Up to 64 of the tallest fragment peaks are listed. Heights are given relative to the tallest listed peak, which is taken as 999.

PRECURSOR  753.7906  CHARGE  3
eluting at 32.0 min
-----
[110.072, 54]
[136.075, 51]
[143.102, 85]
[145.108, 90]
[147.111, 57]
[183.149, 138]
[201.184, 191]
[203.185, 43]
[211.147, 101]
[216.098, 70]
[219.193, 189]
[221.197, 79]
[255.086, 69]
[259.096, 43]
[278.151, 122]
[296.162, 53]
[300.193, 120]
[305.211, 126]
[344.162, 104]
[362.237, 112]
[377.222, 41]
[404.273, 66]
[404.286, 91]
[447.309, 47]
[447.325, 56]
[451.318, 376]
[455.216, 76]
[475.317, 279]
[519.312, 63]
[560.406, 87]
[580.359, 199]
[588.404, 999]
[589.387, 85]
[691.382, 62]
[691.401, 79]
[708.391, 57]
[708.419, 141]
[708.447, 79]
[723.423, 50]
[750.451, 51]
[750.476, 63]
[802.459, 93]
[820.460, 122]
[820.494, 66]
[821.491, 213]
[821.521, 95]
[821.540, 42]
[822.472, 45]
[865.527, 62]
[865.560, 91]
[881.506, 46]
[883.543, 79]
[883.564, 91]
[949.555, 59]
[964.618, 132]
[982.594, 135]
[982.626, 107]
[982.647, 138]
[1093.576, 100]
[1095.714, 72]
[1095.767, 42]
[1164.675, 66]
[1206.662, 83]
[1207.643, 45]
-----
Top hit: (itraq8)-GLLPPTVISQQLQEK(itraq8)
Confidence: firm, 99%
Not ruled out: none found
Mods: an iTRAQ 8-plex tag on the N-terminus and an iTRAQ 8-plex tag on K15 | Chemical formula: C88[13C]14H175N25[15N]2O29 | Calculated mass: 2258.3459 Da | Precursor mass error: +1.8 ppm | From protein: Malic enzyme (Ahy_B05g074743, A0A444YZP5) | Position in protein: 34-48 | Taxon: Arachis hypogaea | Order taken from the database: P4-T6, S9-Q10
Peak identities: 216.098 -> internal-SQ, 278.151 -> internal-PPT-H2O, 296.162 -> internal-PPT, 300.193 -> internal-VIS, 305.211 -> whole tag, 362.237 -> b1, 447.325 -> a2, 451.318 -> y1, 475.317 -> b2, 560.406 -> a3, 580.359 -> y2, 588.404 -> b3, 691.401 -> y3-NH3, 708.419 -> y3, 821.491 -> y4, 865.560 -> b6-H2O, 883.564 -> b6, 949.555 -> y5, 964.618 -> b7-H2O, 982.626 -> b7, 1095.714 -> b8, 1164.675 -> y7

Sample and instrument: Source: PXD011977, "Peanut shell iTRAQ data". Species sampled: Arachis hypogaea. Sample details: run type: fraction series; material: shell; extract: high-pH reversed-phase peptide fraction; itraq channels: mixed treatment conditions. enzyme=trypsin. The experiment used TripleTOF 5600 as its mass spectrometer.